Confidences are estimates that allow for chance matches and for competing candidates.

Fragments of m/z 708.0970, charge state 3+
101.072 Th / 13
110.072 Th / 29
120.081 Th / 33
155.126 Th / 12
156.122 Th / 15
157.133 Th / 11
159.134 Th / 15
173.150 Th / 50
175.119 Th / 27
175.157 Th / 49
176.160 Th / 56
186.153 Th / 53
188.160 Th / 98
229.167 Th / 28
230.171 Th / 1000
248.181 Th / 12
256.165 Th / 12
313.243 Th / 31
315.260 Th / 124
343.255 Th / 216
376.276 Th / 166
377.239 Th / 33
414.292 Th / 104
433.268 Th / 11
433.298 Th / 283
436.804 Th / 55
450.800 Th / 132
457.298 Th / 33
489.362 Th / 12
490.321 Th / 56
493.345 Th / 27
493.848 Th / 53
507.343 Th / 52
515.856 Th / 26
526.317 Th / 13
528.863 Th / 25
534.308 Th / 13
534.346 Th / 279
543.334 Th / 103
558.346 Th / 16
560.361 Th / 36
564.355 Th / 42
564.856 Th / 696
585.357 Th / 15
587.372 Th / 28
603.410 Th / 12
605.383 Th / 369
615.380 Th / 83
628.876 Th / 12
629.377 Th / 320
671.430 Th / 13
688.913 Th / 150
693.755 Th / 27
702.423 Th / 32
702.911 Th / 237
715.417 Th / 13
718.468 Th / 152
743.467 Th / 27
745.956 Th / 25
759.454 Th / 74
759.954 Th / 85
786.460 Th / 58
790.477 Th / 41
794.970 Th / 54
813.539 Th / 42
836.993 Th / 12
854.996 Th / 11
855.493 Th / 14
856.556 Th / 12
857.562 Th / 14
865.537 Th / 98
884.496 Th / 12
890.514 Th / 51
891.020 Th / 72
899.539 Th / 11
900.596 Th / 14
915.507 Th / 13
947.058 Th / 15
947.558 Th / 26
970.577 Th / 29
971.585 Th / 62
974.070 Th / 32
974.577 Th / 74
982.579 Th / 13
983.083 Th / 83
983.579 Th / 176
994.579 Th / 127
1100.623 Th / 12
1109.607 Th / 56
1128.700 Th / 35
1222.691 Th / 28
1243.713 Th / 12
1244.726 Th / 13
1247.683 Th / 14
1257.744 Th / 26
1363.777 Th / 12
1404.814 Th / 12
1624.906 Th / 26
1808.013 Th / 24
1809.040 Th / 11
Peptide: [TMT6plex]-IAEK[TMT6plex]IDEFLATGK[TMT6plex]
ID confidence: 99%
Runners-up: none
Elemental formula: C89[13C]12H167N18[15N]3O27 | Error: +1.8 ppm | Intensity explained: 72% | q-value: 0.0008 | Protein's organism: Mus musculus | Order not fixed by the main ion series: none
Fragment annotation: 230.171 [whole tag], 564.856 [b6(2+)], 605.383 [y4], 629.377 [b7(2+)], 433.298 [y2], 534.346 [y3], 702.911 [b8(2+)], 343.255 [b1], 376.276 [y1], 718.468 [y5], 450.800 [b4(2+)], 994.579 [y7], 315.260 [a1], 414.292 [b2], 543.334 [b3], 865.537 [y6], 759.954 [b9(2+) 13C], 759.454 [b9(2+)], 891.020 [y12(2+) 13C], 786.460 [b10-NH3(2+)], 1109.607 [y8], 794.970 [b10(2+)], 507.343 [b5(2+)], 890.514 [y12(2+)], 790.477 [y10(2+)], 1128.700 [b6], 120.081 [imm. F], 702.423 [parent-NH3(3+)], 587.372 [y4-H2O], 1222.691 [y9], 1257.744 [b7], 558.346 [internal AEK[TMT6plex]], 855.493 [y11(2+) 13C], 900.596 [b4], 715.417 [internal EK[TMT6plex]ID], 671.430 [internal AEK[TMT6plex]I], 1404.814 [b8], 854.996 [y11(2+)], 433.268 [y6(2+)]

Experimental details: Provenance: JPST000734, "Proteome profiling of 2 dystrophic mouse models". The sample under study is from Mus musculus. Proteins were digested with trypsin. Note that the data were acquired on Q Exactive with HCD fragmentation.